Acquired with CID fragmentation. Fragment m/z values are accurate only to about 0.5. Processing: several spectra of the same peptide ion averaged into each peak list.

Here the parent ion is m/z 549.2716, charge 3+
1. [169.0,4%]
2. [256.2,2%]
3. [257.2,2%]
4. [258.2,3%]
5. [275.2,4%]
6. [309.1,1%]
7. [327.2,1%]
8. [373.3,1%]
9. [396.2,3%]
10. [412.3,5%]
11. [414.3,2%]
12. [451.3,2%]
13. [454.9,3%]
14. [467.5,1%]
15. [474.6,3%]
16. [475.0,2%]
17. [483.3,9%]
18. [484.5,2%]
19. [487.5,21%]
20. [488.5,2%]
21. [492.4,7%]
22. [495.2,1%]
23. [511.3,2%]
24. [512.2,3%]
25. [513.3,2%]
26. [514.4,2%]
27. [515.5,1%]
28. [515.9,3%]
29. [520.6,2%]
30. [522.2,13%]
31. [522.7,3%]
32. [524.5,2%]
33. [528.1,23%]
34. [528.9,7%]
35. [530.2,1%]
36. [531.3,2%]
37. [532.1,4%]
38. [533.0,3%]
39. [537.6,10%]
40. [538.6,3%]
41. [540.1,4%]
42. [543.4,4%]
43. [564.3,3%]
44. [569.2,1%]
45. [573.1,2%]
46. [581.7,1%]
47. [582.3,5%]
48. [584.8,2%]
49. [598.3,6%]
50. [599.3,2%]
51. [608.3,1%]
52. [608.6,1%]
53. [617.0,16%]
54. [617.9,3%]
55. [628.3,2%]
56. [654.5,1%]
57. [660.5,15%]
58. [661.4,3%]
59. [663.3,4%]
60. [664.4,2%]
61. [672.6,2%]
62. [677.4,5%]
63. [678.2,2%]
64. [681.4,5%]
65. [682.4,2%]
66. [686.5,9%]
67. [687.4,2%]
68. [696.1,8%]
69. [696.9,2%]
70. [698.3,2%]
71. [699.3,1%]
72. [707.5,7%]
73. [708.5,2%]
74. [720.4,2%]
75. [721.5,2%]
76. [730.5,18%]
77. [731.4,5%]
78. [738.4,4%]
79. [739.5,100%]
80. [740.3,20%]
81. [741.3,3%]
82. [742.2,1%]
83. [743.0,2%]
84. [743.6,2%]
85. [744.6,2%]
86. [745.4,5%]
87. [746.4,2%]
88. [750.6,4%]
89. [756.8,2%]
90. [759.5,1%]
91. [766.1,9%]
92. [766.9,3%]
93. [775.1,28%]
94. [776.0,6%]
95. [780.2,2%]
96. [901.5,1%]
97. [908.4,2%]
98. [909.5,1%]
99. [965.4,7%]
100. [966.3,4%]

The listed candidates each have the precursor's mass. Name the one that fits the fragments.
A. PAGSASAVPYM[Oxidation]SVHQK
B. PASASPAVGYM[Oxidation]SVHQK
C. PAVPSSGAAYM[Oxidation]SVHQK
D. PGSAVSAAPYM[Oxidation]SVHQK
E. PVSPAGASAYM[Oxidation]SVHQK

The peptide is PASASPAVGYM[Oxidation]SVHQK (B). How many b and y ions match? 16 for A, 26 for B, 16 for C, 17 for D and 16 for E.

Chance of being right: 99%
Peak identities: y(14)++ = 739.5 | y(15)++ = 775.1 | y(14)-H2O++ = 730.5 | y(11)++ = 617.0 | y(12)++ = 660.5 | y(8)++ or a(6) = 483.3 | b(14)++ = 686.5 | y(15)-H2O++ = 766.1 | y(13)++ = 696.1 | y(8) = 965.4 | y(5) = 598.3 | y(3) = 412.3 | y(6) = 745.4 | b(7) = 582.3 | b(8) = 681.4 | y(2) = 275.2 | y(8) isotope = 966.3 | b(9) = 738.4 | b(7)-H2O = 564.3 | b(5)-H2O = 396.2 | y(2)-NH3 = 258.2 | b(5) = 414.3 | y(7) = 908.4 | y(5) isotope = 599.3 | y(6) isotope = 746.4 | b(8) isotope = 682.4 | y(7) isotope = 909.5